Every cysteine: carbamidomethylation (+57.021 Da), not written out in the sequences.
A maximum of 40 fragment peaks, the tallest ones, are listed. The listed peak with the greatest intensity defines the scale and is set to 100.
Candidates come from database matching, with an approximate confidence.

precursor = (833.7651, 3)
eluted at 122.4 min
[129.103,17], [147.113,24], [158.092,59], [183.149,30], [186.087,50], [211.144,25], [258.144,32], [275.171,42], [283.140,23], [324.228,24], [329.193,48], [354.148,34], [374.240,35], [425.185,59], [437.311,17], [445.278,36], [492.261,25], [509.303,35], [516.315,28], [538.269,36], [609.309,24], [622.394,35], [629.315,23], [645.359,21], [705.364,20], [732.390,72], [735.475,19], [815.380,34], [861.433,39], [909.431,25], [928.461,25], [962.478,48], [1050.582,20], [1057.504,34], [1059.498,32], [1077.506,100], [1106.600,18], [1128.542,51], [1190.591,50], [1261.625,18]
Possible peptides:
1. NAPILLLDEATSALDTESEAAVQK (0.99)
PTMs: none; Calculated monoisotopic mass: 2498.2752 Da; Precursor mass error: -0.7 ppm; Matched intensity: 67%; Bond coverage: 18 of 23; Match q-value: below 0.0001; Observed mass: 2498.273 Da; Order taken from the database: N1-A2, D8-A10, T11-S12
Fragment ions:
  147.113 y1 +K
  275.171 y2 +Q
  374.240 y3 +V
  445.278 y4 +A
  516.315 y5 +A
  645.359 y6 +E
  732.390 y7 +S
  861.433 y8 +E
  962.478 y9 +T
  1077.506 y10 +D
  1190.591 y11 +L
  1261.625 y12 +A
  186.087 b2 +NA
  283.140 b3 +P
  509.303 b5 +IL
  622.394 b6 +L
  735.475 b7 +L
  1050.582 b10 +DEA
  129.103 y1-H2O
  258.144 y2-NH3
  1059.498 y10-H2O
  158.092 a2
  183.149 int PI-CO
  211.144 int PI
  324.228 int PIL
  437.311 int PILL

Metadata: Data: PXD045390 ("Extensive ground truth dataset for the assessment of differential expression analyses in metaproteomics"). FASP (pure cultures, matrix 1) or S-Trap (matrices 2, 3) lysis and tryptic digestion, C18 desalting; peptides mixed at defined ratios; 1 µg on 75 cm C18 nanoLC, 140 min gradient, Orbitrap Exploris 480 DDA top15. Digestion of the proteins employed trypsin. The instrument in this experiment was Orbitrap Exploris 480; ions were fragmented by HCD.